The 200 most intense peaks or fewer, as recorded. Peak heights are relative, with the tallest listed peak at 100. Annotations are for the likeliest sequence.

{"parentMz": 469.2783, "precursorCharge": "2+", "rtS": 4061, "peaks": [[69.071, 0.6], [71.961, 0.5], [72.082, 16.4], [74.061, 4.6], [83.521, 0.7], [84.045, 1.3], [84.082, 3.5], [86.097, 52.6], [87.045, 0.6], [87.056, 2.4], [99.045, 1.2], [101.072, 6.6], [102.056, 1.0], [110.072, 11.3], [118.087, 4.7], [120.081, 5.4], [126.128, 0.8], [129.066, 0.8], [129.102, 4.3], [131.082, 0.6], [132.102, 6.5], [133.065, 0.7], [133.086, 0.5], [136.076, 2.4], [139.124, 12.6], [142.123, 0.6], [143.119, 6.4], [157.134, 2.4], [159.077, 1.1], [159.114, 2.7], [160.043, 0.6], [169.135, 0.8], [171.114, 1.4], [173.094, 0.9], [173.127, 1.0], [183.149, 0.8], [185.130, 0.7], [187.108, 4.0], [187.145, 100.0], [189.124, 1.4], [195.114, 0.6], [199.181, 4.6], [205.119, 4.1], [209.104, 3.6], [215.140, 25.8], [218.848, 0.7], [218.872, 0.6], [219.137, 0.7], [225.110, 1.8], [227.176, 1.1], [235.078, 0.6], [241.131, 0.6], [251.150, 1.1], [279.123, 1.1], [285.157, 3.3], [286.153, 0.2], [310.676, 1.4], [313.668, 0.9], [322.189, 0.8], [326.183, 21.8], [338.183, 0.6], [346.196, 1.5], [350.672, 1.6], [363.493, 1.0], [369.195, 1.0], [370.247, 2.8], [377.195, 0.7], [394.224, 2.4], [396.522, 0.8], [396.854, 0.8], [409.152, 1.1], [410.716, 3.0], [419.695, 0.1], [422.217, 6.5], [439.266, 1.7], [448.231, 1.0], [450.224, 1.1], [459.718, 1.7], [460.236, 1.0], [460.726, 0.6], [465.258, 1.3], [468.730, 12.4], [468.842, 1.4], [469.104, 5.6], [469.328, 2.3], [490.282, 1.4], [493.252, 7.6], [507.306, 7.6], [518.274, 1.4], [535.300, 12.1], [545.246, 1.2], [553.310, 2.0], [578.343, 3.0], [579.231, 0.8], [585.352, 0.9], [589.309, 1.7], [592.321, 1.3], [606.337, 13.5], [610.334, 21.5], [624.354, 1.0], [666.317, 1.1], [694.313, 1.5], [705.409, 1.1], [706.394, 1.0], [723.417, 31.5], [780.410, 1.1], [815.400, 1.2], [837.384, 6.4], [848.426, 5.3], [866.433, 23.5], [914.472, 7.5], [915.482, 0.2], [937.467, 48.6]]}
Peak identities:
ion	m/z
y1	118.087
y2	189.124
y3	326.183
y4	439.266
y5	553.310
y6	610.334
y7	723.417
b2	215.140
y2-H2O	171.114
y7-NH3	706.394
a1	74.061
a2	187.145
LL-CO internal	199.181
HA internal	209.104
LL internal	227.176
IH internal	251.150
LGN internal	285.157
IHA internal	322.189
GNIH internal	422.217
imm V	72.082
imm L/I	86.097
imm N	87.056
imm H	110.072
Interpretation: TLLGNIHAV
Posterior probability: 0.99
Formula: C42H72N12O12 | Calculated mass: 936.5393 Da | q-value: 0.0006 | Protein: 2-hydroxyacyl-CoA lyase 1 (HACL1, Q9UJ83) | Protein's organism: Homo sapiens | Order not fixed by the main ion series: T1-L2

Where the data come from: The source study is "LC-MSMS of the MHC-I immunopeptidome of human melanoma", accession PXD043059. The sample is from Homo sapiens. Sample conditions: extract: MHC class I immunoprecipitated peptides. Prep note: protease digestion skipped. Mass spectrometer: orbitrap.